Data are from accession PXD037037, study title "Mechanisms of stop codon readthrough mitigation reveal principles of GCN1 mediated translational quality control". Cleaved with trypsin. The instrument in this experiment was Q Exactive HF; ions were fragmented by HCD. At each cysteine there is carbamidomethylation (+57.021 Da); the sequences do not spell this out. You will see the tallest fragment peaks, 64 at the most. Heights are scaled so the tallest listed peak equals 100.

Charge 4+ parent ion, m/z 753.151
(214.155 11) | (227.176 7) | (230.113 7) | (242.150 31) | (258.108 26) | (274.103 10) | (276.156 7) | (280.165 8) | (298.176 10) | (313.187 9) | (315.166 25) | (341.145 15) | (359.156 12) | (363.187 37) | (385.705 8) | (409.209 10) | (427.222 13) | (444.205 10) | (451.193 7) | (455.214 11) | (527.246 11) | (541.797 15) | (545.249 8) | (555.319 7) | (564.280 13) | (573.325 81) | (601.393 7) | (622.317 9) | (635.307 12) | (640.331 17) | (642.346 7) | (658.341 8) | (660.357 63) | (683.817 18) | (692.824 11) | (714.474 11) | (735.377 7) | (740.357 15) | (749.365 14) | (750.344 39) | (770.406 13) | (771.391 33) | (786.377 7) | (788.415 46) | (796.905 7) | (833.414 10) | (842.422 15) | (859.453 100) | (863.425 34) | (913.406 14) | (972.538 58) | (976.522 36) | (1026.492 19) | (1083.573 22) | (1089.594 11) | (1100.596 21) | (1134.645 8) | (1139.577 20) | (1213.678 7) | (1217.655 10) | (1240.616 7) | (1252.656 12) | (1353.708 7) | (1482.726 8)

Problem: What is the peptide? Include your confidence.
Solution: SVQETLYPSEHIADLLIQLAQSPLSEK (high, 99%)

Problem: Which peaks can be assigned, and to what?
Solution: {"859.453": "y8", "573.325": "y5", "660.357": "y6", "972.538": "y9", "788.415": "y7", "363.187": "y3", "771.391": "y7-NH3", "242.150": "internal IQ", "258.108": "internal QE", "315.166": "b3", "1083.573": "y10-NH3", "1100.596": "y10", "640.331": "b6-H2O", "341.145": "internal QET-H2O", "541.797": "y10-H2O++", "842.422": "b15++", "564.280": "internal PSEHI", "427.222": "internal PLSE", "770.406": "y7-H2O", "359.156": "internal QET", "527.246": "b5-H2O", "214.155": "internal IQ-CO", "444.205": "b4", "298.176": "internal SPL", "833.414": "b15-H2O++", "313.187": "internal QLA", "280.165": "internal SPL-H2O", "385.705": "y7-H2O++", "658.341": "b6", "276.156": "y2", "642.346": "y6-H2O", "1213.678": "y11", "451.193": "internal PSEH", "227.176": "internal LL", "555.319": "y5-H2O", "230.113": "internal QE-CO"}

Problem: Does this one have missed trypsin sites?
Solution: None present.

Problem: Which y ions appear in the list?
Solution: y2, y3, y5, y6, y7, y8, y9, y10 and y11.